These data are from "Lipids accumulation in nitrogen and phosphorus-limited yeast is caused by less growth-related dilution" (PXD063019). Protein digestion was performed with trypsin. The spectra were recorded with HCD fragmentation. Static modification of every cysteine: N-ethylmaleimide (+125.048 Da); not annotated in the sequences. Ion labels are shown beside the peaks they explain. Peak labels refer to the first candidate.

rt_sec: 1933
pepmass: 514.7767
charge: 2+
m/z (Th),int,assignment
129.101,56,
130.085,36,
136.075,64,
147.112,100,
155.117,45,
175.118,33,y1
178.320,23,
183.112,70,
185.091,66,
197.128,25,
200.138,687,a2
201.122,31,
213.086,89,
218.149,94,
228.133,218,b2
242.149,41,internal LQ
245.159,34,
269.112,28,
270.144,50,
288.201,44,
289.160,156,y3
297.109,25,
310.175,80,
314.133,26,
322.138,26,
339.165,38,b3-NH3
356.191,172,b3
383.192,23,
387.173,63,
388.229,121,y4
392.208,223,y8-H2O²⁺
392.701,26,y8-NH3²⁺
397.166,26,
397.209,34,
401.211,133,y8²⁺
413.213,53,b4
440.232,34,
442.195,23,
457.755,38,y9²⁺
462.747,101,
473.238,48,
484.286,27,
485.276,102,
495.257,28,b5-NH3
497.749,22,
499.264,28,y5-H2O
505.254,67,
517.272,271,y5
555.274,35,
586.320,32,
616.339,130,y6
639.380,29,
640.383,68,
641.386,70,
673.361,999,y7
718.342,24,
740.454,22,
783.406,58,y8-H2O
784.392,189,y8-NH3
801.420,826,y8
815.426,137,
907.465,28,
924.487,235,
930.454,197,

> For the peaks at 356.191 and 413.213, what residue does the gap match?
For a gap of 57.022, the match is glycine (G), with residue mass 57.021.

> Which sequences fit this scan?
NLQGVEVGGR - near certain

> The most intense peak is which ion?
Identity of m/z 673.361: y7 - the last 7 residues (GVEVGGR), charge 1+.

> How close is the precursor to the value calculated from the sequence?
Since the calculated m/z is 514.7778, the error works out to -2.1 ppm.

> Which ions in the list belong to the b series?
b2, b3 and b4.